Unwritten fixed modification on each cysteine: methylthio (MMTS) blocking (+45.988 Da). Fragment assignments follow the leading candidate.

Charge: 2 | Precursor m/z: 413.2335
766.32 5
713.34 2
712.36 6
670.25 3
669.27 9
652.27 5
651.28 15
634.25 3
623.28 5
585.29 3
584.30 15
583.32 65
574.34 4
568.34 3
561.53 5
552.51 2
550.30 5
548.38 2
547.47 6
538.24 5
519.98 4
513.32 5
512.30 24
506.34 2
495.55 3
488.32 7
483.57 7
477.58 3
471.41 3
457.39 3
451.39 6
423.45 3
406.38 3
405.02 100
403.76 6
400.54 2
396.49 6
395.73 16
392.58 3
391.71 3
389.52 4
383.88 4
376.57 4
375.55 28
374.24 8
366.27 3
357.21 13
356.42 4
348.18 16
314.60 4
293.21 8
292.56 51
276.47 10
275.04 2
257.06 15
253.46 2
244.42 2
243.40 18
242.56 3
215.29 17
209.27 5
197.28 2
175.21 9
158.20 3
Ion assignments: y1-NH3+ 158.20 | y1+ 175.21 | a2+ 215.29 | b2+ 243.40 | y4++ 257.06 | y2+ 276.47 | y5++ 292.56 | y3+ 375.55 | y3+ M+1 376.57 | b4+ 451.39 | y4+ 512.30 | y4+ M+1 513.32 | b5+ 550.30 | y5+ 583.32 | y5+ M+1 584.30 | b6+ 651.28 | b6+ M+1 652.27 | y6+ 712.36 | y6+ M+1 713.34
Likeliest peptide: LEAHVTR
Confidence in the match: 0.99
Chemical formula: C35H60N12O11 | Precursor error: +2.4 ppm | Share of listed intensity explained: 50% | Stretches of unproven order: none

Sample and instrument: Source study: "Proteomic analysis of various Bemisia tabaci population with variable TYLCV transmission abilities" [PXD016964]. Sample source (organism): Bemisia tabaci. Conditions of this sample: material: whole adult insects; medium: cotton seedlings. The digest was prepared with trypsin. Analysis was carried out on LTQ Orbitrap Velos. MS2 resolution: low (0.5 m/z tolerance).